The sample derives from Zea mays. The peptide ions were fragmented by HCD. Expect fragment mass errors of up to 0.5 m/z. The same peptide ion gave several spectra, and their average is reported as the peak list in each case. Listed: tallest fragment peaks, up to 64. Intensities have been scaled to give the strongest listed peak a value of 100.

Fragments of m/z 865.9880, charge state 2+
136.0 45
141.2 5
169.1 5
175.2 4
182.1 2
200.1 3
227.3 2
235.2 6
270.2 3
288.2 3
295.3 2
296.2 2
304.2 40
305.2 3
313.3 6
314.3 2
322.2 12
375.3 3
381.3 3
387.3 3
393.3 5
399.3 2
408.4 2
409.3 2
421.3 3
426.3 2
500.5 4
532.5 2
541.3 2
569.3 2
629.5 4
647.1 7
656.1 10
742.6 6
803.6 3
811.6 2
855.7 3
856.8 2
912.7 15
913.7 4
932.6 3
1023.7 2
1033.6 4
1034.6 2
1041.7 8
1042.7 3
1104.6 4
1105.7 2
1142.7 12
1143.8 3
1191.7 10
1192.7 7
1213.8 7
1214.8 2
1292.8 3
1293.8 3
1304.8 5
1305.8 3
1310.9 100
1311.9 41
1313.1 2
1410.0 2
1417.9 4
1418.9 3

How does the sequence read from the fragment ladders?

Precursor (2+) at m/z 865.9880: neutral mass 1729.961 Da.

y series read C-terminus first; origin at water plus a proton (19.018):
y1 175.2: +156.2 = R
y2 288.2: +113.0 = L/I
y3 387.3: +99.1 = V
y4 500.5: +113.2 = L/I
y5 629.5: +129.0 = E
y6 742.6: +113.1 = L/I
y7 855.7: +113.1 = L/I
y8 912.7: +57.0 = G
y9 1041.7: +129.0 = E
y10 1142.7: +101.0 = T
y11 1213.8: +71.1 = A
y12 1310.9: +97.1 = P
y13 1410.0: +99.1 = V
From the last y ion to the intact peptide (MH+): 321.0 = a stretch that the mass alone does not identify

b series, N-terminal residue first, counted from a proton (1.007):
b ion 322.2: +321.2 = a stretch that the mass alone does not identify
b ion 421.3: +99.1 = V

These singly charged ions give only part of the sequence: [gap 321.2]VPATEGLLELVLR. L = Leu or Ile.

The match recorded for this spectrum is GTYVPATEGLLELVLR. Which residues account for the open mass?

Gap 321.2 -> GTY (321.132)
The peptide's calculated mass is 1729.961 Da.

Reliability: 99%
Explained peaks: 136.0 [immonium Y], 141.2 [b2-H2O+], 175.2 [y1+], 270.2 [y2-H2O+], 288.2 [y2+], 304.2 [b3-H2O+], 322.2 [b3+], 387.3 [y3+], 393.3 [a4+], 421.3 [b4+], 500.5 [y4+], 629.5 [y5+], 656.1 [y12++], 742.6 [y6+], 855.7 [y7+], 912.7 [y8+], 913.7 [y8+ iso1], 1023.7 [y9-H2O+], 1041.7 [y9+], 1042.7 [y9+ iso1], 1142.7 [y10+], 1143.8 [y10+ iso1], 1213.8 [y11+], 1214.8 [y11+ iso1], 1292.8 [y12-H2O+], 1293.8 [y12-NH3+], 1310.9 [y12+], 1311.9 [y12+ iso1], 1410.0 [y13+]